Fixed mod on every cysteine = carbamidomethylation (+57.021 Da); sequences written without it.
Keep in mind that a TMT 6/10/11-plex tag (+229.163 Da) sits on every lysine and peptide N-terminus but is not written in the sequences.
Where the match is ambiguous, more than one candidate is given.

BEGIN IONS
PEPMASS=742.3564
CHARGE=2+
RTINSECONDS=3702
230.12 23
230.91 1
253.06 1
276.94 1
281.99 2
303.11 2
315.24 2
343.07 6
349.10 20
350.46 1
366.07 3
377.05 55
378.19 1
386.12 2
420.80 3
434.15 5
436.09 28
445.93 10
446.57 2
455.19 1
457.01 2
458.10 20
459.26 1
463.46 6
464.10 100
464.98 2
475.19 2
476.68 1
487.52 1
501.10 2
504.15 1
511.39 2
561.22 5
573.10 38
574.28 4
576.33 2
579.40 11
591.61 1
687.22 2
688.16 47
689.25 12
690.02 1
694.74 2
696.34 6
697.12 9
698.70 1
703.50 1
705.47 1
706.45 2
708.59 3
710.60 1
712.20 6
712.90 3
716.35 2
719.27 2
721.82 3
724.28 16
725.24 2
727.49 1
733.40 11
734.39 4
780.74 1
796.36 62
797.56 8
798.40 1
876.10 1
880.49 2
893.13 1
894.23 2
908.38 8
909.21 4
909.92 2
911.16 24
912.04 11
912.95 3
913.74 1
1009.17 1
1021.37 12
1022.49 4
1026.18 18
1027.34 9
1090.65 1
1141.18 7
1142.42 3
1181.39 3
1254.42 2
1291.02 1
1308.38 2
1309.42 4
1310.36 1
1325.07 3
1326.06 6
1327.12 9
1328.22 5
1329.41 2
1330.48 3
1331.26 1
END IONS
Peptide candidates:
  IDDDGYLCQR, secure, 99%
Intensity explained: 44% | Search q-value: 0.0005 | Measured neutral mass: 1482.698 Da | Residues the ladder does not order: G5-Y6
Identified fragments:
a1+ 315.24
b1+ 343.07
y3-NH3+ 445.93
b2+ 458.10
b2+ isotope 459.26
b3+ 573.10
b3+ isotope 574.28
b4+ 688.16
b4+ isotope 689.25
p-H2O++ 733.40
y6+ 796.36
y7-NH3+ 894.23
b6+ 908.38
b6+ isotope 909.21
y7+ 911.16
y7+ isotope 912.04
b7+ 1021.37
b7+ isotope 1022.49
y8+ 1026.18
y8+ isotope 1027.34
y9+ 1141.18
b8+ 1181.39
b9+ 1309.42
b9+ isotope 1310.36

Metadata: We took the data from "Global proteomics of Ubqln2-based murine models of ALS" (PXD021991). Organisms in this study: Homo sapiens and Mus musculus. Conditions of this sample: material: hippocampus; tmt channels: Ubqln2 knockout and wild type littermates mixed; method: TMT10-plex SPS-MS3, Orbitrap Fusion; fraction: 8. Protease used: trypsin. The method of fragmentation was CID. The fragment scans are low resolution (about ±0.5 m/z).